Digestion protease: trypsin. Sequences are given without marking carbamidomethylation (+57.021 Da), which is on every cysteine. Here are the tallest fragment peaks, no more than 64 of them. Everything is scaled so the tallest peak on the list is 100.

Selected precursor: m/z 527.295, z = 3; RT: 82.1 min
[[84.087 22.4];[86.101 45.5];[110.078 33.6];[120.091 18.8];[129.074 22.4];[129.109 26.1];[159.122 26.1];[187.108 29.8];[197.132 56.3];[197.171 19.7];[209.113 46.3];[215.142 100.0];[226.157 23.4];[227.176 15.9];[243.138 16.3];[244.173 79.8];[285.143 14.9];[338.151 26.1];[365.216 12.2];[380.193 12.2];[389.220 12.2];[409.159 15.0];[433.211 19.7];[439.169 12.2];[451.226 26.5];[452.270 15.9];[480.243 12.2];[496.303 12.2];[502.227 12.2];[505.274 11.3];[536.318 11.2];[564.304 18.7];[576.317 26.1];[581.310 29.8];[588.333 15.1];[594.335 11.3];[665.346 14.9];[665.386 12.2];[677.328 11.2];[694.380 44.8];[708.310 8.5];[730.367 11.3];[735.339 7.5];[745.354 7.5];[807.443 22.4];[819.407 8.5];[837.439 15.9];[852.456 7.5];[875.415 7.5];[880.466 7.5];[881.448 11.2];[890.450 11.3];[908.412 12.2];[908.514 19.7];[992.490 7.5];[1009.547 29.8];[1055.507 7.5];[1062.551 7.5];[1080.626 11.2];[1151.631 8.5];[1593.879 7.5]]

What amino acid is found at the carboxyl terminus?
Lysine, symbol K.

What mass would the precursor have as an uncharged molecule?
With 1.00728 as the proton mass, (m/z − 1.00728) × 3 = 1578.863 Da.

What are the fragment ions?
a2 = 215.142, y2-H2O = 226.157, b2 = 243.138, y2 = 244.173, int. LEH = 380.193, int. LEHA = 451.226, y4 = 452.270, y9++ = 505.274, y11++ = 576.317, y5 = 581.310, y6 = 694.380, y7 = 807.443, y8 = 908.514, y9 = 1009.547, y10-H2O = 1062.551, y10 = 1080.626, y11 = 1151.631

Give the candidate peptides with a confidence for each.
- EISVAATTLLEHAPK - high, 99%

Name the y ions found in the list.
y2, y4, y5, y6, y7, y8, y9, y10 and y11.